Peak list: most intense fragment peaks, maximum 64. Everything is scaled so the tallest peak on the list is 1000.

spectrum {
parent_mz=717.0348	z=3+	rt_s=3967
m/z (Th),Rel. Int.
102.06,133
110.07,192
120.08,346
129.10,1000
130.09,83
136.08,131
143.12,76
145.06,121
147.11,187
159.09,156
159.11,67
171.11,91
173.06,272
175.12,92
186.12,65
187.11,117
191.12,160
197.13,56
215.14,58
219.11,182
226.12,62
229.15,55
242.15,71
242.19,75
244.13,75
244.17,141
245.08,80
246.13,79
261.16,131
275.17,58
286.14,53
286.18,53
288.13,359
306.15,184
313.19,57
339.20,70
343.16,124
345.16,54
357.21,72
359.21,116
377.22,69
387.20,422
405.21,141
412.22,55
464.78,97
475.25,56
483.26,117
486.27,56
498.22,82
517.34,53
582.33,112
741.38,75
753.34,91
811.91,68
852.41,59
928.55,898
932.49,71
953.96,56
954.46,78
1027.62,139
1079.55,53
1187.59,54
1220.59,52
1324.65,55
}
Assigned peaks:
147.11: y1
275.17: y3
475.25: y5
1187.59: y12
1324.65: y13
811.91: y16²⁺
932.49: y19²⁺
173.06: b1
286.14: b2
343.16: b3
129.10: y1-H2O
130.09: y1-NH3
145.06: a1
102.06: imm E
110.07: imm H
Matches:
  [Carbamyl]-EIGAIAQVHAENGDLIAEGAK | probable, 90%
Mods: carbamylation on the N-terminus | Elemental formula: C91H149N27O33 | Calculated mass: 2148.0811 Da | Cleavages seen: 9 of 20 | Species: Homo sapiens | Precursor neutral mass: 2148.083 Da | Stretches of unproven order: A4-I5, A6-V8, A10-I16, A17-E18, G19-A20

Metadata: The biological source of the sample is Homo sapiens. The sample: material: liver tissue; method: LC-MS/MS, Q Exactive HF. Proteins were subjected to digestion with trypsin. Fragmentation technique: HCD.